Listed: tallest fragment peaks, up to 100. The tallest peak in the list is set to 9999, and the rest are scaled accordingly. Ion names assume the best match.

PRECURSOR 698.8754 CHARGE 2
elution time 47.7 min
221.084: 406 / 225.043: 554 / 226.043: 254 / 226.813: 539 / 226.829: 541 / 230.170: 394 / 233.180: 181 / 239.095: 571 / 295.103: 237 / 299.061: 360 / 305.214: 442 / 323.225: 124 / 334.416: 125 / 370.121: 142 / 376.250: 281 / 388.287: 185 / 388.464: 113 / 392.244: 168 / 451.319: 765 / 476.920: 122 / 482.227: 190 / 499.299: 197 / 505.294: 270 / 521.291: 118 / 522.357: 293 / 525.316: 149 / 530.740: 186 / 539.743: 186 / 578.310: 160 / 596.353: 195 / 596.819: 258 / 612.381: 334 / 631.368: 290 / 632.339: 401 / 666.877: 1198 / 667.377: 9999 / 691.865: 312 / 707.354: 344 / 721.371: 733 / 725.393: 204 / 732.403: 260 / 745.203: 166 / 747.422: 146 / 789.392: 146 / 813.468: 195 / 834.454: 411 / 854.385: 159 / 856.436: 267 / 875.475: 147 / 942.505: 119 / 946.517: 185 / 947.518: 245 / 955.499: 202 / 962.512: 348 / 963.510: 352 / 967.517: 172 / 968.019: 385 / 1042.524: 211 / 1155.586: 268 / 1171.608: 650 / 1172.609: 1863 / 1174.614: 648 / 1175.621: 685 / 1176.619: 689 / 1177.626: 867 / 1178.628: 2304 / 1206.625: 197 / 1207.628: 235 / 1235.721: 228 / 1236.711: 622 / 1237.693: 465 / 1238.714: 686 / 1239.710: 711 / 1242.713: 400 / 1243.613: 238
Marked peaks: 392.24 [b(1)], 521.29 [b(2)], 721.37 [b(4)], 834.45 [b(5)], 962.51 [b(6)], 499.30 [y(4)-CH4SO], 612.38 [y(5)-CH4SO], 666.88 [precursor-CH4SO(2+)], 305.21 [cleaved tag], 963.51 [b(6) isotope]
Peptide call: [+304.2071]-SEAEIQLM[+15.9949]R
Confidence in the match: good, 90%
Mods: a TMTpro tag on the N-terminus and oxidation on M8
Formula: C52[13C]7H102N14[15N]2O20S
Theoretical neutral mass: 1395.7353 Da
Mass error: +0.7 ppm
Explained intensity: 11%
Bonds covered: 5 of 8
Precursor neutral mass: 1395.736 Da
Apparently also in the isolation window: [+304.2071]-TGDEM[+15.9949]HSVMEAGPM[+15.9949]LR [z=3] - 578.31 [b(3)], 707.35 [b(4)], 789.39 [y(7)], 854.39 [b(5)]

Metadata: The biological material was derived from Bdellovibrio bacteriovorus HD100. Experimental condition: strain: HD100 and K-12 MG1655; material: cell pellet; genotype: wild type; medium: Ca/HEPES buffer. Proteolytic enzyme: trypsin. Data were collected on Orbitrap Fusion Lumos.